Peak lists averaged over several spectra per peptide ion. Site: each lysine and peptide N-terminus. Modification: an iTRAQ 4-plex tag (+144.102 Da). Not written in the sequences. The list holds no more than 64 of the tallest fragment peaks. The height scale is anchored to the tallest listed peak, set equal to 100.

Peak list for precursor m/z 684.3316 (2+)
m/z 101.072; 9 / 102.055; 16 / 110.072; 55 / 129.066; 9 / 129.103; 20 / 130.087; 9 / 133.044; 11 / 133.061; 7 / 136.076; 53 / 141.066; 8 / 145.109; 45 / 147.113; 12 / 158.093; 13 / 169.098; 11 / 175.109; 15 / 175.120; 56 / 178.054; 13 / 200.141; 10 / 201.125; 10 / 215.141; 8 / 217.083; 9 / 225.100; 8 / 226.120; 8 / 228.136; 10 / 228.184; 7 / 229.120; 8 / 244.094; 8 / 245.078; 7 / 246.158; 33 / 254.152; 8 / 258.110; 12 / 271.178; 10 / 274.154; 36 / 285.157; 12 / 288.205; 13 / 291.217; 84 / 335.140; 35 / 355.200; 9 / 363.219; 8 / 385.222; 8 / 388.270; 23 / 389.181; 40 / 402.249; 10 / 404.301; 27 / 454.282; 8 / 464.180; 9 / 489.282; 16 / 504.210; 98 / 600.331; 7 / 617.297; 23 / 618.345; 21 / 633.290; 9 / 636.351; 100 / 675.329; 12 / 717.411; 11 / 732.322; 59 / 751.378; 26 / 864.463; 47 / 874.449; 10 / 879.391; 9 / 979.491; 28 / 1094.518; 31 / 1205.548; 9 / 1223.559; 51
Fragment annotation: 175.12 is y1, 288.21 is y2, 402.25 is y3, 489.28 is y4, 636.35 is y5, 751.38 is y6, 864.46 is y7, 979.49 is y8, 1094.52 is y9, 274.15 is b1, 389.18 is b2, 504.21 is b3, 617.30 is b4, 732.32 is b5, 879.39 is b6, 158.09 is y1-NH3, 271.18 is y2-NH3, 385.22 is y3-NH3, 618.35 is y5-H2O, 246.16 is a1, 675.33 is p-H2O++, 200.14 is int. NL-CO, 201.13 is int. DL-CO, 228.14 is int. NL, 229.12 is int. DL, 464.18 is int. DFSN, 102.06 is Imm-E, 145.11 is tag ion
First choice: EDDLDFSNLR [confident, 99%]
Mods: only the fixed ones; Molecular formula: C55[13C]3H90N15[15N]O22; Monoisotopic mass: 1366.6487 Da; Matched intensity: 57%; Bond coverage: 9 of 9; Species: Plasmodium falciparum

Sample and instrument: Organism(s): Plasmodium falciparum. Precursor fragmentation: HCD.